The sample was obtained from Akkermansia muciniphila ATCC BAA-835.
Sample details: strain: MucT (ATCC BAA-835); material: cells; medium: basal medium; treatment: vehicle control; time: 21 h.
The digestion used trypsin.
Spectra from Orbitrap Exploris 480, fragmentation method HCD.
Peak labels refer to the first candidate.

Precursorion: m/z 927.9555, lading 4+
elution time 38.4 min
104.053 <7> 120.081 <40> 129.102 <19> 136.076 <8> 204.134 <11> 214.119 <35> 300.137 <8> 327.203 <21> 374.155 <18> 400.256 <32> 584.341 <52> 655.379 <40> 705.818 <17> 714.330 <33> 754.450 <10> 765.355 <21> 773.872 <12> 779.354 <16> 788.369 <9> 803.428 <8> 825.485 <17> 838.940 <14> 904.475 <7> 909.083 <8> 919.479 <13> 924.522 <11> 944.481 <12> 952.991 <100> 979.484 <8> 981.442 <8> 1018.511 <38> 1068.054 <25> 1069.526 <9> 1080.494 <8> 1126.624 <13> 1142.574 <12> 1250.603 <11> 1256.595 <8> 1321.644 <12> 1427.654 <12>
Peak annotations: y2 (204.13), y4 (400.26), y6 (584.34), y7 (655.38), y8 (754.45), y9 (825.49), y12 (1126.62), y16^2 (803.43), y17^2 (838.94), y18^2 (904.48), y19^2 (952.99), y20^2 (1018.51), y21^2 (1068.05), b2 (214.12), b3 (327.20), b9 (979.48), b11 (1256.60), b13 (1427.65), b13^2 (714.33), y1-H2O (129.10), y19-NH3^2 (944.48), b13-NH3^2 (705.82), b14-NH3^2 (779.35), internal-PMA (300.14), imm. M (104.05), imm. F (120.08), imm. Y (136.08)
Possible identities:
* VNLIGEHTDYNNGFVMPMALDNHCVVAVAPSPVGK | 99%
Error: +0.8 ppm
Intensity explained: 80%
Cleavages seen: 18 of 34
Protein: Galactokinase (Amuc_0969, B2UQR6)
Residues: 35-69
Species: Akkermansia muciniphila
Measured neutral mass: 3707.793 Da
Order not shown by the fragments: V1-N2, I4-D9, Y10-N11, N12-G13, L20-H23, C24-V26, P30-S31, P32-V33, G34-K35